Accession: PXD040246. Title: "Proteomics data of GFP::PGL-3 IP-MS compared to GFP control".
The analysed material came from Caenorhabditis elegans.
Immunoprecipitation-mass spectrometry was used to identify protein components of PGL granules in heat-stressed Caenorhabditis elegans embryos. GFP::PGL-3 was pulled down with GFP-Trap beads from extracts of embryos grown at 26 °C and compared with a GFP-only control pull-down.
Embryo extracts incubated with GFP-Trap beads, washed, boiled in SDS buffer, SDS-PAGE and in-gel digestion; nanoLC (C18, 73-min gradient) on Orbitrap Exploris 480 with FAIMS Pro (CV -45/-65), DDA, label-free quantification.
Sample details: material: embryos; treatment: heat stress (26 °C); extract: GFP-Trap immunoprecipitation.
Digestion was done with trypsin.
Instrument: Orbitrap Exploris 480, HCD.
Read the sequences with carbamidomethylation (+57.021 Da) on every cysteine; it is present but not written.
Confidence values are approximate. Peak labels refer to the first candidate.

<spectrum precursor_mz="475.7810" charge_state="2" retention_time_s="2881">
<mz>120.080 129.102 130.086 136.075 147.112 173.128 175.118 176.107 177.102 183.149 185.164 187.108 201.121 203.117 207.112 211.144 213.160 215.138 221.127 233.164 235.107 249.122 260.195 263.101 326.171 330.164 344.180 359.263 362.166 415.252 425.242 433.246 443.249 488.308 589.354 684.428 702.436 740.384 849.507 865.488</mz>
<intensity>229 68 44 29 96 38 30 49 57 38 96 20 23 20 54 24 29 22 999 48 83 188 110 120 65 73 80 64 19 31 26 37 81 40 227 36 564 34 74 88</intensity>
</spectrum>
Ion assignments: y1 (147.112); y2 (260.195); y3 (359.263); y4 (488.308); y5 (589.354); y6 (702.436); y7 (849.507); b2 (249.122); y1-H2O (129.102); y1-NH3 (130.086); y6-H2O (684.428); a2 (221.127); int VL-CO (185.164); int VL (213.160); int LT (215.138); int LTE-H2O (326.171); int TEV (330.164); int LTE (344.180); int LTEV (443.249); immonium F (120.080)
Best candidate: TFLTEVLK (prob. 0.99)
Mods: none | Elemental formula: C45H75N9O13 | Theoretical neutral mass: 949.5484 Da | Share of listed intensity explained: 79% | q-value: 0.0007 | Protein: TPR_REGION domain-containing protein (CELE_D2005.4, Q93410) | Species: Caenorhabditis elegans | Measured neutral mass: 949.547 Da